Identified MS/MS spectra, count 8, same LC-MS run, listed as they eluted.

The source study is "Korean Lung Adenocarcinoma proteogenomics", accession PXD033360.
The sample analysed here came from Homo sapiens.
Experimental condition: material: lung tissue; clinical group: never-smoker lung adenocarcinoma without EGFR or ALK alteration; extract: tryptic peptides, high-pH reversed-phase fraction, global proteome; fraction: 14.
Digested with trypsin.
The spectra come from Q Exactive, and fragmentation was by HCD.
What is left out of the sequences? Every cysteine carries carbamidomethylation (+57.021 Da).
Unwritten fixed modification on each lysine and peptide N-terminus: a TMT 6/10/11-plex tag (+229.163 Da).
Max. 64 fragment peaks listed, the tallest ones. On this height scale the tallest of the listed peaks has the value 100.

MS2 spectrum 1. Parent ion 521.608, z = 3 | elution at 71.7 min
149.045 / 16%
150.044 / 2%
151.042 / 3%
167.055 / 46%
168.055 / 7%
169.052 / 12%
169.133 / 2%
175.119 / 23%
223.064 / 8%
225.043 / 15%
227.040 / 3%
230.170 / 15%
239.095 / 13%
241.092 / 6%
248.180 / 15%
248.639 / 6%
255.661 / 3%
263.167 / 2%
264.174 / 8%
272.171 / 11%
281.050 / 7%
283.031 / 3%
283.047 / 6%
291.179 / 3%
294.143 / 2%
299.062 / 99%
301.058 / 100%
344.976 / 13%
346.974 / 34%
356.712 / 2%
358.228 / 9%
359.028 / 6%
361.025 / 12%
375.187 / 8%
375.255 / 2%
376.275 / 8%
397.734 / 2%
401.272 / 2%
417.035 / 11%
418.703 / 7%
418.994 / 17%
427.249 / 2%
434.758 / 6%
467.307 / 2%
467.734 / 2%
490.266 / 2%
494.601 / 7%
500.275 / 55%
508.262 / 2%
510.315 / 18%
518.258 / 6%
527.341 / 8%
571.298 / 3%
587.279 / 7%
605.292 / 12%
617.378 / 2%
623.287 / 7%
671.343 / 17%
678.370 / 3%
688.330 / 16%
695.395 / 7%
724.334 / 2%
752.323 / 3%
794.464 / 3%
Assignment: QCSM[+15.9949]VGQPVRR
How sure: fairly high
Annotation:
* 175.119 = y1
* 527.341 = y4
* 264.174 = y4++
* 356.712 = y6++
* 358.228 = b1
* 518.258 = b2
* 605.292 = b3
* 752.323 = b4
* 510.315 = y4-NH3
* 255.661 = y4-NH3++
* 695.395 = y6-NH3
* 794.464 = y7-NH3
* 397.734 = y7-NH3++
* 587.279 = b3-H2O
* 688.330 = b4-CH4SO
* 490.266 = a2
* 724.334 = a4
* 500.275 = parent-CH4SO+++
* 230.170 = tag ion

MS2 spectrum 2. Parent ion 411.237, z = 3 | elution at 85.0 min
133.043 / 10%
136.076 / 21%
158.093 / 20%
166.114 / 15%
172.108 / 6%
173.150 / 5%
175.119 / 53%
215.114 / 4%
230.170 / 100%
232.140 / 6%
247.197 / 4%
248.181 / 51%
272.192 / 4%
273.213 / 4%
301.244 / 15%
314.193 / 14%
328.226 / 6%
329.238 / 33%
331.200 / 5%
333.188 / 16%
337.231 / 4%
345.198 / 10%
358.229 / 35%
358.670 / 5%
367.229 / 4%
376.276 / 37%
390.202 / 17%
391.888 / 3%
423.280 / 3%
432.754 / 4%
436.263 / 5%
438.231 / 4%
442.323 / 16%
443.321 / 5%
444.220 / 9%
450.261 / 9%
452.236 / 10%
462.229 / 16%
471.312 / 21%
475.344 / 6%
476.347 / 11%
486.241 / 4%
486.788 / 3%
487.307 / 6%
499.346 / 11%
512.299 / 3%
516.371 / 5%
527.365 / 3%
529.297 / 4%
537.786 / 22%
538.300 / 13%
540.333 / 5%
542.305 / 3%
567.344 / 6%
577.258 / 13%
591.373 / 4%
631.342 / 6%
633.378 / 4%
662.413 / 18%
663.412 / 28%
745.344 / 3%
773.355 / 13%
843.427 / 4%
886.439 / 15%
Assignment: VLGRDETGR
How sure: high
Annotation:
* 175.119 = y1
* 232.140 = y2
* 333.188 = y3
* 462.229 = y4
* 577.258 = y5
* 452.236 = y8++
* 329.238 = b1
* 442.323 = b2
* 499.346 = b3
* 328.226 = b4++
* 450.261 = b6++
* 529.297 = b8++
* 158.093 = y1-NH3
* 215.114 = y2-NH3
* 444.220 = y4-H2O
* 358.670 = y6-NH3++
* 773.355 = y7-NH3
* 886.439 = y8-NH3
* 301.244 = a1
* 230.170 = tag ion

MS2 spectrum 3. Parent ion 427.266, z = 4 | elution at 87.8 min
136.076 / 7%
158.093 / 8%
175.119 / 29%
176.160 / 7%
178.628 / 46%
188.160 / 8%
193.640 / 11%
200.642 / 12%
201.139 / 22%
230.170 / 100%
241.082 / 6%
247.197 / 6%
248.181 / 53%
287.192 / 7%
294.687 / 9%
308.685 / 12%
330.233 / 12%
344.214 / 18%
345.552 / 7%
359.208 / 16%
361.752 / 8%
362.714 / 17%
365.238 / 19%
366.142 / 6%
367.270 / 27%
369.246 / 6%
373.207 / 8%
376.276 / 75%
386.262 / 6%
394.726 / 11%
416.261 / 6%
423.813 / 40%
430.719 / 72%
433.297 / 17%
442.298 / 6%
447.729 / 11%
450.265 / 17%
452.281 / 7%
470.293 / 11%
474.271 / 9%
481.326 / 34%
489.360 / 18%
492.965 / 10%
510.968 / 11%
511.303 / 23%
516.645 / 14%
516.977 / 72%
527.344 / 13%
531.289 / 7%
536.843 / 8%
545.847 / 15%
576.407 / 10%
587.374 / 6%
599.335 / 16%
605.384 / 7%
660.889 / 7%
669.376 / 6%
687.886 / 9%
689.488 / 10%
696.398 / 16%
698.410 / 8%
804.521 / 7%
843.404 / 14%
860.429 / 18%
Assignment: RTEEDLKK
How sure: high
Annotation:
* 376.276 = y1
* 367.270 = y2++
* 423.813 = y3++
* 481.326 = y4++
* 545.847 = y5++
* 660.889 = y7++
* 193.640 = b1++
* 308.685 = b3++
* 373.207 = b4++
* 860.429 = b5
* 430.719 = b5++
* 536.843 = y5-H2O++
* 470.293 = b2-NH3
* 599.335 = b3-NH3
* 843.404 = b5-NH3
* 230.170 = tag ion

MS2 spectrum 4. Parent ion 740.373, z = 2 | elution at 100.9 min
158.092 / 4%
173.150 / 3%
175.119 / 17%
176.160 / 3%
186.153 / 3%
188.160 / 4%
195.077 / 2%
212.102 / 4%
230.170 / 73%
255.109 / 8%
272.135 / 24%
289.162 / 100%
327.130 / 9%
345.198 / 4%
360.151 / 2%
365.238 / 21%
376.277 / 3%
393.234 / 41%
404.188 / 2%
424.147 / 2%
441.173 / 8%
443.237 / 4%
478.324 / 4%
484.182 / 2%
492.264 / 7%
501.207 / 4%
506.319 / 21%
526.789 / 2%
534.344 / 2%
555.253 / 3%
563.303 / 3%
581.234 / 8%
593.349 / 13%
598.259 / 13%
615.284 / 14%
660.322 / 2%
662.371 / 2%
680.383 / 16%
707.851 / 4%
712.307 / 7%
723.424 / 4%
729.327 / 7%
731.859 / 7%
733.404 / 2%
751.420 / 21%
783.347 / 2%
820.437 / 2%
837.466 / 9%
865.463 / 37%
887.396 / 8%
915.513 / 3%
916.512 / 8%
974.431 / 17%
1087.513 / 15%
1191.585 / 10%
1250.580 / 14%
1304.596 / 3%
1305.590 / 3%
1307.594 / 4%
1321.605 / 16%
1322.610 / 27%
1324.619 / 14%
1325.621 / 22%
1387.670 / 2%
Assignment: YLSSANPNDNR
How sure: high
Annotation:
* 175.119 = y1
* 289.162 = y2
* 404.188 = y3
* 615.284 = y5
* 729.327 = y6
* 887.396 = y8
* 974.431 = y9
* 1087.513 = y10
* 393.234 = b1
* 506.319 = b2
* 593.349 = b3
* 680.383 = b4
* 751.420 = b5
* 865.463 = b6
* 1191.585 = b9
* 158.092 = y1-NH3
* 272.135 = y2-NH3
* 501.207 = y4-NH3
* 598.259 = y5-NH3
* 712.307 = y6-NH3
* 662.371 = b4-H2O
* 733.404 = b5-H2O
* 365.238 = a1
* 478.324 = a2
* 723.424 = a5
* 837.466 = a6
* 731.859 = parent-NH3++
* 212.102 = int NP
* 327.130 = int PND
* 360.151 = int SSAN
* 441.173 = int NPND
* 230.170 = tag ion

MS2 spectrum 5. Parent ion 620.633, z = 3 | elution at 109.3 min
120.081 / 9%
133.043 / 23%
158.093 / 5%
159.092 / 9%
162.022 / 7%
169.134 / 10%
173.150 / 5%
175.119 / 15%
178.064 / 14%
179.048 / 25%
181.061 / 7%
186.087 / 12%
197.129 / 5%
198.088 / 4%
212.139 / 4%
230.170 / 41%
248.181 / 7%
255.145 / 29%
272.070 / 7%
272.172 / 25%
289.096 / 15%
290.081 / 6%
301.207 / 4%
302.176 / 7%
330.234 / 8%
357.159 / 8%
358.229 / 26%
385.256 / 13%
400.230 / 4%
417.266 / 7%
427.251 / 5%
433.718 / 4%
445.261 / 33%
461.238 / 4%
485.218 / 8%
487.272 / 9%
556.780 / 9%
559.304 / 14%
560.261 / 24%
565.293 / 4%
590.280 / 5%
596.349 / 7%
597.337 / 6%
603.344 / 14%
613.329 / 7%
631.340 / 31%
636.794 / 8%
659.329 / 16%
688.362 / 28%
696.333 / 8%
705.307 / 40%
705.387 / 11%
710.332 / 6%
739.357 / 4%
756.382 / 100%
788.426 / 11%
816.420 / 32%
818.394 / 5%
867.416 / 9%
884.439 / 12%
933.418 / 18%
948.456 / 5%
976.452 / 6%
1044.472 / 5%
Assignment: QSWGQCQPVCQPR
How sure: high
Annotation:
* 175.119 = y1
* 272.172 = y2
* 400.230 = y3
* 560.261 = y4
* 659.329 = y5
* 756.382 = y6
* 884.439 = y7
* 1044.472 = y8
* 358.229 = b1
* 445.261 = b2
* 631.340 = b3
* 688.362 = b4
* 816.420 = b5
* 976.452 = b6
* 158.093 = y1-NH3
* 255.145 = y2-NH3
* 739.357 = y6-NH3
* 867.416 = y7-NH3
* 427.251 = b2-H2O
* 613.329 = b3-H2O
* 330.234 = a1
* 417.266 = a2
* 603.344 = a3
* 788.426 = a5
* 948.456 = a6
* 169.134 = int PV-CO
* 186.087 = int GQ
* 197.129 = int PV
* 289.096 = int QC
* 357.159 = int PVC
* 485.218 = int CQPV
* 133.043 = imm C(cam)
* 159.092 = imm W
* 230.170 = tag ion

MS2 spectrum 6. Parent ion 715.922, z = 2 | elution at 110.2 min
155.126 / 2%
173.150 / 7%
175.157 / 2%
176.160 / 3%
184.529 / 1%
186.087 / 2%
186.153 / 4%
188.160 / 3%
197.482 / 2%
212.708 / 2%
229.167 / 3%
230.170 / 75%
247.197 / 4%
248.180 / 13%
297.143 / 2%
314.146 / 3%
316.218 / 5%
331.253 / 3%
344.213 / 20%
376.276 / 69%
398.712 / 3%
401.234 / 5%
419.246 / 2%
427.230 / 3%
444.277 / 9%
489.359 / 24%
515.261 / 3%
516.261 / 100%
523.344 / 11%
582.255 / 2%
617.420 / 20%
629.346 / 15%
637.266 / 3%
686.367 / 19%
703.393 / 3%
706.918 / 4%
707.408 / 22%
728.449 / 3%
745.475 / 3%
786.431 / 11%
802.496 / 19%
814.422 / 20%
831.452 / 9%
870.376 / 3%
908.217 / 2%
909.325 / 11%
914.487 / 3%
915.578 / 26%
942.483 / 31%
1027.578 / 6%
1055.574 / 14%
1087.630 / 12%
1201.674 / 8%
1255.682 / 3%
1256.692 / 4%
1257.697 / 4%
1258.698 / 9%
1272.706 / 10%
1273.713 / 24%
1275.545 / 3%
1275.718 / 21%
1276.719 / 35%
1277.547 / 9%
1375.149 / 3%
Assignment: NGDIGQQIK
How sure: high
Annotation:
* 376.276 = y1
* 489.359 = y2
* 617.420 = y3
* 745.475 = y4
* 802.496 = y5
* 915.578 = y6
* 1087.630 = y8
* 344.213 = b1
* 401.234 = b2
* 516.261 = b3
* 629.346 = b4
* 686.367 = b5
* 814.422 = b6
* 942.483 = b7
* 1055.574 = b8
* 728.449 = y4-NH3
* 316.218 = a1
* 786.431 = a6
* 914.487 = a7
* 1027.578 = a8
* 706.918 = parent-H2O++
* 707.408 = parent-NH3++
* 186.087 = int GQ
* 314.146 = int GQQ
* 427.230 = int IGQQ
* 230.170 = tag ion

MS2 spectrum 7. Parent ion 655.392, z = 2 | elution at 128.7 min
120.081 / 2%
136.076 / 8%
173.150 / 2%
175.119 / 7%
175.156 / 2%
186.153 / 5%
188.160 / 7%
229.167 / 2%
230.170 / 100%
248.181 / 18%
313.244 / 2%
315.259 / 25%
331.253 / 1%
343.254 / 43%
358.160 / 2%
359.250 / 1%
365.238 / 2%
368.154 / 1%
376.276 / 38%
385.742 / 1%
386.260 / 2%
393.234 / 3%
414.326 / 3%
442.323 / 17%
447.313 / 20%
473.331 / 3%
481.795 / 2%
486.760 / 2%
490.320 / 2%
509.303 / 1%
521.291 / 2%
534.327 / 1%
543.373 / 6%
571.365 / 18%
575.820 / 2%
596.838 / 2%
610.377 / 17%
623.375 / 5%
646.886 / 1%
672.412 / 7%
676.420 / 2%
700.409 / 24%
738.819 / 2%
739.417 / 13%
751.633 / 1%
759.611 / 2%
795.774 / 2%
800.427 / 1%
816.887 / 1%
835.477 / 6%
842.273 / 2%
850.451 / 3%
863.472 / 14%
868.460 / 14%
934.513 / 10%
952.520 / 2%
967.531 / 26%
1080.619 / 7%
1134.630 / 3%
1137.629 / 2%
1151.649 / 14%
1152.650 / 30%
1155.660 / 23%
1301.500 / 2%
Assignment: IVEEYAK
How sure: high
Annotation:
* 376.276 = y1
* 447.313 = y2
* 610.377 = y3
* 739.417 = y4
* 868.460 = y5
* 967.531 = y6
* 343.254 = b1
* 442.323 = b2
* 571.365 = b3
* 700.409 = b4
* 863.472 = b5
* 934.513 = b6
* 359.250 = y1-NH3
* 850.451 = y5-H2O
* 315.259 = a1
* 414.326 = a2
* 543.373 = a3
* 672.412 = a4
* 835.477 = a5
* 358.160 = int VEE
* 136.076 = imm Y
* 230.170 = tag ion

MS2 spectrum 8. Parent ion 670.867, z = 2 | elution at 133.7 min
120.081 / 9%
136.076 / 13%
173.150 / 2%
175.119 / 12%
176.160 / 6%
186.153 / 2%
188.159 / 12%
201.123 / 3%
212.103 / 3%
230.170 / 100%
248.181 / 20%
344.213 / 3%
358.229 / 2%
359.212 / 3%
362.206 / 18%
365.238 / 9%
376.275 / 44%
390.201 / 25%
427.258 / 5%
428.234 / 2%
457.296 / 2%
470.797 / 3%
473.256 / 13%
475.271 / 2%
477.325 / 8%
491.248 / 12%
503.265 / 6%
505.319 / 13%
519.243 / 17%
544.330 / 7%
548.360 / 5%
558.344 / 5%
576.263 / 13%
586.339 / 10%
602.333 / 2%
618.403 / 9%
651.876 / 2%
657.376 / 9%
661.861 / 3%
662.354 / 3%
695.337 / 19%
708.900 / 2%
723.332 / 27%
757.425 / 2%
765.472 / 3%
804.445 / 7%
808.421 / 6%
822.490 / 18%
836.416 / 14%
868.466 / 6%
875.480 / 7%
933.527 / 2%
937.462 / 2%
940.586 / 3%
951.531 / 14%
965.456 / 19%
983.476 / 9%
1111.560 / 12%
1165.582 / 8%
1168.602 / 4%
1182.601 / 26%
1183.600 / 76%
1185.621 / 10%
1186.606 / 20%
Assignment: CEGFLEK
How sure: high
Annotation:
* 376.275 = y1
* 505.319 = y2
* 618.403 = y3
* 765.472 = y4
* 822.490 = y5
* 951.531 = y6
* 390.201 = b1
* 519.243 = b2
* 576.263 = b3
* 723.332 = b4
* 836.416 = b5
* 965.456 = b6
* 933.527 = y6-H2O
* 362.206 = a1
* 491.248 = a2
* 695.337 = a4
* 808.421 = a5
* 937.462 = a6
* 661.861 = parent-H2O++
* 662.354 = parent-NH3++
* 120.081 = imm F
* 230.170 = tag ion